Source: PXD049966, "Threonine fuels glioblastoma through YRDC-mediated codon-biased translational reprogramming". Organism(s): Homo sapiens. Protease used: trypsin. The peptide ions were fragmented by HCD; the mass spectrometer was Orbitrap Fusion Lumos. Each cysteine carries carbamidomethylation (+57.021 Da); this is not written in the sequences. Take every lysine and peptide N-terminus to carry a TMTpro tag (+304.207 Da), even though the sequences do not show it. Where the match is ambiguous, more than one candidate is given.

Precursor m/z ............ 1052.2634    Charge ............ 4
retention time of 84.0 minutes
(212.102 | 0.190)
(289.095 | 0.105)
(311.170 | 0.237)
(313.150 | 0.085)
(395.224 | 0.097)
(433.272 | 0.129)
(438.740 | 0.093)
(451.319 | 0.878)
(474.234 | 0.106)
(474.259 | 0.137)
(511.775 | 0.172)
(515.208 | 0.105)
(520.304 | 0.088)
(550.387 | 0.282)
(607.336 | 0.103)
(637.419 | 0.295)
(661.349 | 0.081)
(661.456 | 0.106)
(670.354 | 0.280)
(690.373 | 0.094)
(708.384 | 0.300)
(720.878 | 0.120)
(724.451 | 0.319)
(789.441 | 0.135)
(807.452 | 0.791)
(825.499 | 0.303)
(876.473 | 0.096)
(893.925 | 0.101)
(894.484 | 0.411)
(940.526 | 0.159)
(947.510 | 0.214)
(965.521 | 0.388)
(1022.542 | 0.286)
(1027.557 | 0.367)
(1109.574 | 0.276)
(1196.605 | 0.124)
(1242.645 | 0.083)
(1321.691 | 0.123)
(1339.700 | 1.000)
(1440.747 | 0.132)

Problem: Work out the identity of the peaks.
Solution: 451.319 is y1 +K, 550.387 is y2 +V, 637.419 is y3 +S, 724.451 is y4 +S, 825.499 is y5 +T, 940.526 is y6 +D, 1027.557 is y7 +S, 1242.645 is y9 +SQ, 1339.700 is y10 +P, 670.354 is y10++, 1440.747 is y11 +T, 720.878 is y11++, 520.304 is b2 +SQ, 607.336 is b3 +S, 708.384 is b4 +T, 807.452 is b5 +V, 894.484 is b6 +S, 965.521 is b7 +A, 1022.542 is b8 +G, 1109.574 is b9 +S, 1196.605 is b10 +S, 1321.691 is y10-H2O, 661.349 is y10-H2O++, 690.373 is b4-H2O, 789.441 is b5-H2O, 876.473 is b6-H2O, 947.510 is b7-H2O, 212.102 is internal-PN, 289.095 is internal-CGA, 311.170 is internal-PNV, 313.150 is internal-TPN, 474.234 is internal-PNVY, 515.208 is internal-PSQSD

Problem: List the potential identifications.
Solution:
- SQSTVSAGSSM[Oxidation]TSATTPNVYSLCGATPSQSDTSSVK [99%]

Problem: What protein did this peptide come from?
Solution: NHS-like protein 1 (NHSL1, Q5SYE7), residues 742 to 777.

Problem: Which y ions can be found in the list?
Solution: y1, y2, y3, y4, y5, y6, y7, y9, y10 and y11.